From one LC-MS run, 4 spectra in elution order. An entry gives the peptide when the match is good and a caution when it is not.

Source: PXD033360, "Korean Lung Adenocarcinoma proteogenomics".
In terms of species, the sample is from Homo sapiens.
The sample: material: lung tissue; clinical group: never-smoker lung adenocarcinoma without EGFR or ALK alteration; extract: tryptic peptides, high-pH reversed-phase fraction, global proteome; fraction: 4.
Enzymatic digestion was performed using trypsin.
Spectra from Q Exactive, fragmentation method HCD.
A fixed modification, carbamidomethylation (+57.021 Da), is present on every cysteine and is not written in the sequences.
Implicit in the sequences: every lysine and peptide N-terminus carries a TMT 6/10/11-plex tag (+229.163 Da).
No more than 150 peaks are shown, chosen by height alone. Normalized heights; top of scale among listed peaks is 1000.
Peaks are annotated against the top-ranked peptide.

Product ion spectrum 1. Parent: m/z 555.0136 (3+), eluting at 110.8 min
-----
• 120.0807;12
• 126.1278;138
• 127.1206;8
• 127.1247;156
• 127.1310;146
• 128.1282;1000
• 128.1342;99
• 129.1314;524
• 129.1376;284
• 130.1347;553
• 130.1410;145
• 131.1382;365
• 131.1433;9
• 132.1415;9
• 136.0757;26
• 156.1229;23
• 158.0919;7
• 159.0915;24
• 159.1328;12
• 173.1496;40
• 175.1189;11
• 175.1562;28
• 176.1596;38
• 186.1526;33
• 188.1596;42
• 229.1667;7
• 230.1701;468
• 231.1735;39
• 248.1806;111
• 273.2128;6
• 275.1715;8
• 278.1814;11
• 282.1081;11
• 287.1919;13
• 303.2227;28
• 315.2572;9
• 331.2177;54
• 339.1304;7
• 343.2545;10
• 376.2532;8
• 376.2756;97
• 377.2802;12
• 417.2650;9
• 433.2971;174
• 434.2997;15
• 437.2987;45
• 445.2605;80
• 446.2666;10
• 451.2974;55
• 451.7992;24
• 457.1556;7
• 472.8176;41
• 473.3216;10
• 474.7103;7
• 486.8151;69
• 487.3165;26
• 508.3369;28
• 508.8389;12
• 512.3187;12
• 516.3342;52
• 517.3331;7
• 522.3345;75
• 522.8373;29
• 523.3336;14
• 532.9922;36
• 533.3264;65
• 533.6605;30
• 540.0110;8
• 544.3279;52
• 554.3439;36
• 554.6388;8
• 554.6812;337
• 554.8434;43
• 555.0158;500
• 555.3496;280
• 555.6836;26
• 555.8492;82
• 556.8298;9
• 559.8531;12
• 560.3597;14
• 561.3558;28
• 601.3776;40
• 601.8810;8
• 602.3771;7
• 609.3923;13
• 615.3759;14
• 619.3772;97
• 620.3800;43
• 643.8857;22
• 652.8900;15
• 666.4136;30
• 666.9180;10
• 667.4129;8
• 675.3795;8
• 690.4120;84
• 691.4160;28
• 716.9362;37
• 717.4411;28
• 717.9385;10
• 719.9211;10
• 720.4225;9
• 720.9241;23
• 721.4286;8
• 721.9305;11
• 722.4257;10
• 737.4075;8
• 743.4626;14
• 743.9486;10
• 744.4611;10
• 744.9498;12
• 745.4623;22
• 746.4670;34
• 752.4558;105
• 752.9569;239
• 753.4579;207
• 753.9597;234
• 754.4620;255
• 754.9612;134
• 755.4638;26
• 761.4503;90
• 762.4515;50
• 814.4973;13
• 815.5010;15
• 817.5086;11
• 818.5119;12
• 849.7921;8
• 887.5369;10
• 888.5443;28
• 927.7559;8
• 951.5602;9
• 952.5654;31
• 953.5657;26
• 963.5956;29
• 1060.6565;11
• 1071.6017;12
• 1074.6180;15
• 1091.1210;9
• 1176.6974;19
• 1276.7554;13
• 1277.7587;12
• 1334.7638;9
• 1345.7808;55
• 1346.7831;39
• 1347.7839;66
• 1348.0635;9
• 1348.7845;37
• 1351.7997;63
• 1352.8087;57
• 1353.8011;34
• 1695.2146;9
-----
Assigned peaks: tag reporter = 128.1282 | tag reporter = 130.1347 | tag reporter = 129.1314 | p(3+) isotope = 555.0158 | tag ion = 230.1701 | tag reporter = 131.1382 | p(3+) = 554.6812 | tag reporter = 129.1376 | p(3+) 2nd isotope = 555.3496 | y2 = 433.2971 | tag reporter = 127.1247 | tag reporter = 127.1310 | tag reporter = 130.1410 | tag reporter = 126.1278 | tag reporter = 128.1342 | y1 = 376.2756 | y3 = 619.3772 | y5 = 761.4503 | y4 = 690.4120 | b2 = 445.2605 | b6(2+) = 522.3345 | b5(2+) = 486.8151 | b4(2+) = 451.2974 | b1 = 331.2177 | a3 = 516.3342 | b3 = 544.3279 | y5 isotope = 762.4515 | y3 isotope = 620.3800 | tag ion isotope = 231.1735 | y8(2+) = 666.4136 | b6(2+) isotope = 522.8373 | a1 = 303.2227 | y4 isotope = 691.4160 | b5(2+) isotope = 487.3165 | p(3+) 3rd isotope = 555.6836 | imm. W = 159.0915 | b4(2+) isotope = 451.7992 | b8(2+) = 643.8857 | y2 isotope = 434.2997 | y6(2+) isotope = 560.3597 | b7(2+) = 615.3759 | y7(2+) = 609.3923 | y6(2+) = 559.8531 | y1 isotope = 377.2802 | b2 isotope = 446.2666 | y8(2+) isotope = 666.9180 | a2 = 417.2650 | tag reporter isotope = 132.1415 | tag reporter = 131.1433 | tag reporter = 127.1206 | a3 isotope = 517.3331
Sequence: TNVKAAWGK picked at isotope +1
Confidence: 0.99
Lower-ranked matches: -
Mods: only the fixed ones
Formula: C68[13C]12H131N16[15N]3O18
Backbone bonds with an ion: 8 of 8
Protein match: Hemoglobin subunit alpha (HBA1, P69905)
Order not shown by the fragments: none

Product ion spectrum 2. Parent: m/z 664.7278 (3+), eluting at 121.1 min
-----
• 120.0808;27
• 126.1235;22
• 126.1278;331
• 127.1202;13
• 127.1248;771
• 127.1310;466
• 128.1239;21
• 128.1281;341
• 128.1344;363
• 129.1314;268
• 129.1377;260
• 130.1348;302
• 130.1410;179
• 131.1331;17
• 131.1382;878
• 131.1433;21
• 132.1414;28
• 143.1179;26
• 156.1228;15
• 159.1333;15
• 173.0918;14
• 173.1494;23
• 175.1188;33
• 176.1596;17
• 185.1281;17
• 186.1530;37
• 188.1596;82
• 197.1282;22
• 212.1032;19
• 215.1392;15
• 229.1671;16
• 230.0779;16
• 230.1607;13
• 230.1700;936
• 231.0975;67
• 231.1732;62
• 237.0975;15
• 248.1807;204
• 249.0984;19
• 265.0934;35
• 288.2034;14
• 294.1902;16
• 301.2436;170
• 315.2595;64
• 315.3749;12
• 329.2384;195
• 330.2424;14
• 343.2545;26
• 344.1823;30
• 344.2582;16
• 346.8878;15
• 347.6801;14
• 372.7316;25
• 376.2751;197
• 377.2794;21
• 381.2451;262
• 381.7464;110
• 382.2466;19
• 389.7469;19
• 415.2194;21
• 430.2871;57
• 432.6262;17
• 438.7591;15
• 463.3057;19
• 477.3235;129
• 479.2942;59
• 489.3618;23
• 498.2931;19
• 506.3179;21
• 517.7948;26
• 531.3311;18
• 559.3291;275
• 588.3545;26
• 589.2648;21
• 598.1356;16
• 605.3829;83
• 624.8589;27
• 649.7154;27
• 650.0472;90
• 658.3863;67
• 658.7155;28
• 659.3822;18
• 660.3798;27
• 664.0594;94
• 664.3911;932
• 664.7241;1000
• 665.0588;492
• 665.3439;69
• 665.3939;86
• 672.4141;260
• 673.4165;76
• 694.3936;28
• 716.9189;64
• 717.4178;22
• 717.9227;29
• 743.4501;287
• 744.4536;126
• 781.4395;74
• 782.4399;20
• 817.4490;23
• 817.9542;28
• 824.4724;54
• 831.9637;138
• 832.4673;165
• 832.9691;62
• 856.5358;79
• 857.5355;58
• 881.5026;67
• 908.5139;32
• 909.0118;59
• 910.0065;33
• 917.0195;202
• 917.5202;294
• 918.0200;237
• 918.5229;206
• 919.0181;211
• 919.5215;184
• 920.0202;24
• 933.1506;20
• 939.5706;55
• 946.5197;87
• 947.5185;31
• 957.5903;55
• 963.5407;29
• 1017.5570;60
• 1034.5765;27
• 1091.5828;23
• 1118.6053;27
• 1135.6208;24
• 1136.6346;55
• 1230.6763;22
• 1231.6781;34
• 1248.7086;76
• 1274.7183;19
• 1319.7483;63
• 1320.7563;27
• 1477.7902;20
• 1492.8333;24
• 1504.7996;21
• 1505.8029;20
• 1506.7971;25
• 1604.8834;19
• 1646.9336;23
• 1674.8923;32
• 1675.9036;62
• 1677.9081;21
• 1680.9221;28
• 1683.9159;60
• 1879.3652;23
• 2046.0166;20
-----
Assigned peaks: p(3+) isotope = 664.7241 | tag ion = 230.1700 | p(3+) = 664.3911 | tag reporter = 131.1382 | tag reporter = 127.1248 | p(3+) 2nd isotope = 665.0588 | tag reporter = 127.1310 | tag reporter = 128.1344 | tag reporter = 128.1281 | tag reporter = 126.1278 | tag reporter = 130.1348 | b5 = 743.4501 | b3 = 559.3291 | tag reporter = 129.1314 | y4(2+) = 381.2451 | b4 = 672.4141 | tag reporter = 129.1377 | y1 = 376.2751 | b1 = 329.2384 | tag reporter = 130.1410 | a1 = 301.2436 | y13(2+) isotope = 832.4673 | y13(2+) = 831.9637 | y2 = 477.3235 | b5 isotope = 744.4536 | y4(2+) isotope = 381.7464 | y6-NH3 = 946.5197 | p(3+) 3rd isotope = 665.3939 | y3 = 605.3829 | b6 = 856.5358 | b4 isotope = 673.4165 | y9 = 1248.7086 | y12(2+) = 781.4395 | int. TE = 231.0975 | p-H2O(3+) = 658.3863 | y11(2+) = 716.9189 | y10 = 1319.7483 | y13(2+) 2nd isotope = 832.9691 | tag ion isotope = 231.1732 | y7-NH3 = 1017.5570 | b6 isotope = 857.5355 | b2 = 430.2871 | b7 = 957.5903 | b7-H2O = 939.5706 | y9-NH3 = 1231.6781 | y6-NH3 isotope = 947.5185 | int. TEL = 344.1823 | y6 = 963.5407 | y11(2+) 2nd isotope = 717.9227 | tag reporter isotope = 132.1414 | p-H2O(3+) isotope = 658.7155 | y10 isotope = 1320.7563 | y9(2+) = 624.8589 | y7 = 1034.5765 | y8-NH3 = 1118.6053 | y10(2+) = 660.3798 | y7(2+) = 517.7948 | y3-NH3 = 588.3545 | y4-NH3(2+) = 372.7316 | y8 = 1135.6208 | int. LT-H2O = 197.1282 | y11(2+) isotope = 717.4178 | tag reporter = 126.1235 | b10 = 1230.6763 | tag reporter = 128.1239 | int. TELA = 415.2194 | y1 isotope = 377.2794 | tag reporter = 131.1433 | y4(2+) 2nd isotope = 382.2466 | a3 = 531.3311 | tag reporter = 131.1331 | int. LA = 185.1281 | y3-H2O(2+) = 294.1902 | y5(2+) = 438.7591 | int. LT = 215.1392 | int. TA = 173.0918 | b1 isotope = 330.2424 | tag reporter = 127.1202 | y2-H2O(2+) = 230.1607
Sequence: VTELALTASDRQTK picked at isotope +1
Confidence: 0.90
Lower-ranked matches: -
Mods: only the fixed ones
Formula: C80[13C]8H153N21[15N]2O28
Backbone bonds with an ion: 13 of 13
Protein match: DNA-dependent protein kinase catalytic subunit (PRKDC, P78527)
Order not shown by the fragments: none

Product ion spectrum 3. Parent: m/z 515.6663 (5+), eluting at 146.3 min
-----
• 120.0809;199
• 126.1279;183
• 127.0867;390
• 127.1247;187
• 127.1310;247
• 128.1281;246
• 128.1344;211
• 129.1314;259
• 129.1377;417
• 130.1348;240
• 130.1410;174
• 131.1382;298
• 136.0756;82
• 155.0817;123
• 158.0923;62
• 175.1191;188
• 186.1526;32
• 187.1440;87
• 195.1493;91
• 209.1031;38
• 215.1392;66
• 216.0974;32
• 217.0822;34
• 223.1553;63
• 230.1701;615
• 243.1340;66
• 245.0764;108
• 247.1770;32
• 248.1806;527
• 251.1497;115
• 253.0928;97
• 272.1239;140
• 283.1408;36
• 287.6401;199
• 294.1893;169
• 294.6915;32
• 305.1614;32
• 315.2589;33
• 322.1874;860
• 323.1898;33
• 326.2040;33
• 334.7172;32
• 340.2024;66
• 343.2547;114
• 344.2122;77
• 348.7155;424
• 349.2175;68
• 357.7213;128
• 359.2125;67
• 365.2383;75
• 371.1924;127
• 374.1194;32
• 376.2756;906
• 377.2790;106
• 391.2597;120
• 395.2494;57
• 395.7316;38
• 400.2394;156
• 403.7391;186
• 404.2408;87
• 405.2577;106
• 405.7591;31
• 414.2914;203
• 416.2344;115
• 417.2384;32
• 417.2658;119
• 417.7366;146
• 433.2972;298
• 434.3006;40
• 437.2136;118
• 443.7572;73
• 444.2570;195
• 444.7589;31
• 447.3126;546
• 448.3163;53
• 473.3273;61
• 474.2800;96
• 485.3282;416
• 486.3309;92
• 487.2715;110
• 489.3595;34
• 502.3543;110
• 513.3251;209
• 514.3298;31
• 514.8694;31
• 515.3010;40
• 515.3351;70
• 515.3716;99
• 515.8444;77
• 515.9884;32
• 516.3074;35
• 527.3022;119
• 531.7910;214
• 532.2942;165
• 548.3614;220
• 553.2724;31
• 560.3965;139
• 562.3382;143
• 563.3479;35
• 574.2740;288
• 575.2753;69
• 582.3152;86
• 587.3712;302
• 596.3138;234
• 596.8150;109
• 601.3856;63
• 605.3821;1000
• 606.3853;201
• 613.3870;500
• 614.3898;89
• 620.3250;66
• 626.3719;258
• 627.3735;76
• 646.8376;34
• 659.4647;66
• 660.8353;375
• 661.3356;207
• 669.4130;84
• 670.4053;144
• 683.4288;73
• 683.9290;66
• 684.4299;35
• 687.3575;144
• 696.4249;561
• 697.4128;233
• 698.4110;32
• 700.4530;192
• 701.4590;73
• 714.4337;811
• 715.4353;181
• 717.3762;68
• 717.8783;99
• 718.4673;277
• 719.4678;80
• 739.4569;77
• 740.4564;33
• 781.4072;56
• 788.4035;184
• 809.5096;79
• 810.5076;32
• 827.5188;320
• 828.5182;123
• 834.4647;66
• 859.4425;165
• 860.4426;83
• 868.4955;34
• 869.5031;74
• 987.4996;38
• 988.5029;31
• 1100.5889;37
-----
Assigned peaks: y2 = 322.1874 | tag ion = 230.1701 | tag reporter = 129.1377 | tag reporter = 131.1382 | y4 = 574.2740 | tag reporter = 129.1314 | tag reporter = 127.1310 | tag reporter = 128.1281 | tag reporter = 130.1348 | tag reporter = 128.1344 | imm. F = 120.0809 | y4(2+) = 287.6401 | y1 = 175.1191 | tag reporter = 127.1247 | y6 = 788.4035 | tag reporter = 126.1279 | tag reporter = 130.1410 | y7 = 859.4425 | b2 = 400.2394 | y5 = 687.3575 | y3 = 437.2136 | y7 isotope = 860.4426 | y4 isotope = 575.2753 | y1-NH3 = 158.0923 | y8 = 987.4996 | y9 = 1100.5889 | y2 isotope = 323.1898 | y2-NH3 = 305.1614 | y8 isotope = 988.5029
Sequence: GP[Oxidation]P[Oxidation]GLPAHLDEELQATLHDFR
Confidence: 0.65
Lower-ranked matches: -

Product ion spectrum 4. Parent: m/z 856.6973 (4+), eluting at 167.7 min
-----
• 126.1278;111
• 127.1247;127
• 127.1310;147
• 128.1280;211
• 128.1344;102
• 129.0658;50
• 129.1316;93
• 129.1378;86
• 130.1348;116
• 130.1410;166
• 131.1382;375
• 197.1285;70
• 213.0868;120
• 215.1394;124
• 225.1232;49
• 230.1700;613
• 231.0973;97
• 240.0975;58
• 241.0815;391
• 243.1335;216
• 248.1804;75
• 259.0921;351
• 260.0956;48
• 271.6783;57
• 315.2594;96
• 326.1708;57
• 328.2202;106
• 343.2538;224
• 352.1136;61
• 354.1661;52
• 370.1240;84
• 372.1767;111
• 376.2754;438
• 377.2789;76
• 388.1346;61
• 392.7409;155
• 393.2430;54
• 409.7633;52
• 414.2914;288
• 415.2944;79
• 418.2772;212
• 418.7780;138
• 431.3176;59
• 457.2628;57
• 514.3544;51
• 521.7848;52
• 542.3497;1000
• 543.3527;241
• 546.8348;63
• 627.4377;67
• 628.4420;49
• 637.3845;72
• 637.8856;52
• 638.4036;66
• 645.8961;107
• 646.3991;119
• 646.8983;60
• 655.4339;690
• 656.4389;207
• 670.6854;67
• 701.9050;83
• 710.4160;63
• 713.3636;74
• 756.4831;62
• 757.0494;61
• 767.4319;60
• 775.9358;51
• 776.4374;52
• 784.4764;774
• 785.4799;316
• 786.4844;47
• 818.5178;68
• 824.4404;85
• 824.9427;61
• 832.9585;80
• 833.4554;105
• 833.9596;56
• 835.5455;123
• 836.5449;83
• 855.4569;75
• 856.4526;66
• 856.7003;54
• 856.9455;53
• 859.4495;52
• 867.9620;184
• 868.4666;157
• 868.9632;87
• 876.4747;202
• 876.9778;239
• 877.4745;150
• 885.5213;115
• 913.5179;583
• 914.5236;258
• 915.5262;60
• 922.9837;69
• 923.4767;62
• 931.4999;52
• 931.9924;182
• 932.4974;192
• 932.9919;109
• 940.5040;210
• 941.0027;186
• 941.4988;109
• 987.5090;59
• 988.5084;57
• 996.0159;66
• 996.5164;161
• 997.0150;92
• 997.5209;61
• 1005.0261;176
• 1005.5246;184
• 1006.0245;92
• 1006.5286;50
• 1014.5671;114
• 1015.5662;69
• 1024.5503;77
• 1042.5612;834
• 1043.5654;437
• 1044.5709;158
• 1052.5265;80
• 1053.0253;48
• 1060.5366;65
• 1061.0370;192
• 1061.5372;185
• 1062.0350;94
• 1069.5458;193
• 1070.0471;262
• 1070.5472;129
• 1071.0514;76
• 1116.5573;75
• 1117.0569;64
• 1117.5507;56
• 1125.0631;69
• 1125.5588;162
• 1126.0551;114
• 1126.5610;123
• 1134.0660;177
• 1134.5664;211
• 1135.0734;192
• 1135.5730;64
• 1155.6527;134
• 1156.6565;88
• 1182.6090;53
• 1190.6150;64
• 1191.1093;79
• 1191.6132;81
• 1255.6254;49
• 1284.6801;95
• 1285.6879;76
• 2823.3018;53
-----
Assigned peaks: b3 = 542.3497 | b7 = 1042.5612 | b5 = 784.4764 | b4 = 655.4339 | tag ion = 230.1700 | b6 = 913.5179 | y1 = 376.2754 | b7 isotope = 1043.5654 | int. EE-H2O = 241.0815 | tag reporter = 131.1382 | int. EE = 259.0921 | b5 isotope = 785.4799 | b2 = 414.2914 | y15(2+) isotope = 1070.0471 | b6 isotope = 914.5236 | b3 isotope = 543.3527 | y12(2+) isotope = 876.9778 | b1 = 343.2538 | int. LE = 243.1335 | y4(2+) = 418.2772 | y16(2+) isotope = 1134.5664 | tag reporter = 128.1280 | y13(2+) = 940.5040 | b4 isotope = 656.4389 | y12(2+) = 876.4747 | y15(2+) = 1069.5458 | y15-NH3(2+) = 1061.0370 | y13-NH3(2+) isotope = 932.4974 | y16(2+) 2nd isotope = 1135.0734 | y13(2+) isotope = 941.0027 | y15-NH3(2+) isotope = 1061.5372 | y14(2+) isotope = 1005.5246 | y12-NH3(2+) = 867.9620 | y13-NH3(2+) = 931.9924 | y16(2+) = 1134.0660 | y14(2+) = 1005.0261 | tag reporter = 130.1410 | y16-NH3(2+) = 1125.5588 | y14-NH3(2+) = 996.5164 | b7 2nd isotope = 1044.5709 | y12-NH3(2+) isotope = 868.4666 | y12(2+) 2nd isotope = 877.4745 | tag reporter = 127.1310 | y4(2+) isotope = 418.7780 | b8 = 1155.6527 | y15(2+) 2nd isotope = 1070.5472 | tag reporter = 127.1247 | int. LE-CO = 215.1394 | y4 = 835.5455 | y16-NH3(2+) 2nd isotope = 1126.5610 | y8(2+) isotope = 646.3991 | tag reporter = 130.1348 | a6 = 885.5213 | a7 = 1014.5671 | y16-NH3(2+) isotope = 1126.0551 | int. LEE = 372.1767 | tag reporter = 126.1278 | y13-NH3(2+) 2nd isotope = 932.9919 | y13(2+) 2nd isotope = 941.4988 | y8(2+) = 645.8961 | y11(2+) isotope = 833.4554 | tag reporter = 128.1344 | int. EE-CO = 231.0973 | a1 = 315.2594 | b9 = 1284.6801 | y15-NH3(2+) 2nd isotope = 1062.0350 | tag reporter = 129.1316 | y14(2+) 2nd isotope = 1006.0245 | y14-NH3(2+) isotope = 997.0150 | b8 isotope = 1156.6565 | y12-NH3(2+) 2nd isotope = 868.9632 | tag reporter = 129.1378 | y11-NH3(2+) = 824.4404 | int. EEE-H2O = 370.1240 | y9-NH3(2+) = 701.9050 | y4 isotope = 836.5449 | y17(2+) 2nd isotope = 1191.6132 | y11(2+) = 832.9585 | y17(2+) isotope = 1191.1093 | b2 isotope = 415.2944 | b7-H2O = 1024.5503 | y1 isotope = 377.2789 | y15(2+) 3rd isotope = 1071.0514 | b9 isotope = 1285.6879 | y15(3+) = 713.3636 | y8-NH3(2+) = 637.3845 | y16-H2O(2+) = 1125.0631 | a7 isotope = 1015.5662 | y4-NH3 = 818.5178 | a4 = 627.4377 | b4-NH3 = 638.4036 | y14-H2O(2+) = 996.0159 | y15-H2O(2+) = 1060.5366 | y16(2+) 3rd isotope = 1135.5730 | y17(2+) = 1190.6150 | y9(2+) = 710.4160 | a5 = 756.4831 | y11-NH3(2+) isotope = 824.9427 | int. EEE = 388.1346 | y14-NH3(2+) 2nd isotope = 997.5209 | y8(2+) 2nd isotope = 646.8983 | b6 2nd isotope = 915.5262 | y11(2+) 2nd isotope = 833.9596 | y4-NH3(2+) = 409.7633 | y10(2+) isotope = 776.4374 | y8-NH3(2+) isotope = 637.8856 | y13-H2O(2+) = 931.4999 | int. LEE-H2O = 354.1661 | a3 = 514.3544 | y10(2+) = 775.9358 | y14(2+) 3rd isotope = 1006.5286 | int. LE-H2O = 225.1232 | a4 isotope = 628.4420 | int. EE isotope = 260.0956 | b5 2nd isotope = 786.4844
Sequence: IAQLEEELEEEQSNMELLNDRFRK picked at isotope +2
Confidence: 0.99
Lower-ranked matches: -
Mods: only the fixed ones
Formula: C141[13C]8H243N37[15N]2O50S
Backbone bonds with an ion: 18 of 23
Protein match: Myosin-10 (MYH10, P35580)
Order not shown by the fragments: L17-D20, R21-R23